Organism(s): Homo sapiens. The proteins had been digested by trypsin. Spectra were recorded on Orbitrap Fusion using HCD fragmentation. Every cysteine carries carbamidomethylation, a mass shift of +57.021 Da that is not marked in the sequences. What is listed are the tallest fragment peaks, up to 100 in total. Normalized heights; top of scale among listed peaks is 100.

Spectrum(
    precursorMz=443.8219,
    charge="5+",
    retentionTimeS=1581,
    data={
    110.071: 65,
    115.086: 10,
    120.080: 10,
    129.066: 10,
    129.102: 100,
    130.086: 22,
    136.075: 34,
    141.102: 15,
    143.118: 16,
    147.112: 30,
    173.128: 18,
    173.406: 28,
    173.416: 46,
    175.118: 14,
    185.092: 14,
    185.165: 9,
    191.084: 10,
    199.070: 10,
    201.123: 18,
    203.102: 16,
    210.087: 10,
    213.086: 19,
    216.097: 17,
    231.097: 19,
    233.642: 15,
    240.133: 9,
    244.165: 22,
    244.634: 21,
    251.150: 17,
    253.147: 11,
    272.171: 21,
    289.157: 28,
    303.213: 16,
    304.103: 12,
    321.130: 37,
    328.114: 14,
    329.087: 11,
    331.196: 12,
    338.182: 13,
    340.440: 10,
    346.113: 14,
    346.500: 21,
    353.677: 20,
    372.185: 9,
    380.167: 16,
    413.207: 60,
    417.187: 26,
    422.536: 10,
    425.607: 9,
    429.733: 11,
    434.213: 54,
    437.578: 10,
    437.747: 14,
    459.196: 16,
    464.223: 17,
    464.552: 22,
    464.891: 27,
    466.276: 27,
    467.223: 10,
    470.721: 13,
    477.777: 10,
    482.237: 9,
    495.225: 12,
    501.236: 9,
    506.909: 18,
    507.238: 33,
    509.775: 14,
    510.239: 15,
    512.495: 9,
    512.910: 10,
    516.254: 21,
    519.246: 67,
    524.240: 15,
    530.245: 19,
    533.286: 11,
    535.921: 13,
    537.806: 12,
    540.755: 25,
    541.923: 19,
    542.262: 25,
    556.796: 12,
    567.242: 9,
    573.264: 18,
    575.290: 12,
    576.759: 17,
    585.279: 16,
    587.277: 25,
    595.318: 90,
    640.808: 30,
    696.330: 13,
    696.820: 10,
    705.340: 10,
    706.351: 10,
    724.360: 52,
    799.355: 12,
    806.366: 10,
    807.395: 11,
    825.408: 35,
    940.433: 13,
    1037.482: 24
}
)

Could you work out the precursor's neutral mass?
The expression (m/z − 1.00728) × 5 evaluates to 2214.073 Da.

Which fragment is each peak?
y1-H2O = 129.102, y4 = 595.318, y8++ = 519.246, Imm-H = 110.071, y6++ = 413.207, y5 = 724.360, y6 = 825.408, Imm-Y = 136.075, y10++ = 640.808, y1 = 147.112, y4-H2O++ = 289.157, y3 = 466.276, y13+++ isotope = 542.262, y8 = 1037.482, y1-NH3 = 130.086, y8+++ = 346.500, y5-H2O++ = 353.677, y13+++ = 541.923, b12+++ = 464.223, y9++ = 576.759, b3 = 380.167, y2 = 303.213, y3++ = 233.642, y8-H2O++ = 510.239, int. DPD = 328.114, y7 = 940.433, y7++ = 470.721, b5-NH3 = 575.290, y5-H2O = 706.351, y12+++ = 512.910, int. QKD = 372.185

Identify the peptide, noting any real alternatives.
NQHLVSQQKDPDTEEYRK
How sure: very strong
Competing matches: none in contention

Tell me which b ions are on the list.
b3 and b12.